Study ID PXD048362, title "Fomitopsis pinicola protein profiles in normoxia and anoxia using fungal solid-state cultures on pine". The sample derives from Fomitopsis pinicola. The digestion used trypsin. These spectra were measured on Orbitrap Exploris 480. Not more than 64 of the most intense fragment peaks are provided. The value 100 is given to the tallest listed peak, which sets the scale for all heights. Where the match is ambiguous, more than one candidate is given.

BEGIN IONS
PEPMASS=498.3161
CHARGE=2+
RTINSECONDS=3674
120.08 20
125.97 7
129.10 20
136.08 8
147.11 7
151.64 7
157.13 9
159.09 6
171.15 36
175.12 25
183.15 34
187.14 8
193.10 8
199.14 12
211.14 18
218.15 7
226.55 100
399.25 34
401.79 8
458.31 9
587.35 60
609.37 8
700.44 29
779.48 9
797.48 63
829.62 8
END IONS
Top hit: VVPLEAIVR (confidence 99%)
Elemental formula: C46H82N12O12; Share of listed intensity explained: 60%; Bonds covered: 6 of 8; Precursor neutral mass: 994.618 Da; Order not fixed by the main ion series: I7-V8
Labelled peaks: a2 = 171.15 | y1 = 175.12 | internal-PL-CO = 183.15 | b2 = 199.14 | internal-PL = 211.14 | y7^2 = 399.25 | y4 = 458.31 | y5 = 587.35 | b6 = 609.37 | y6 = 700.44 | y7-H2O = 779.48 | y7 = 797.48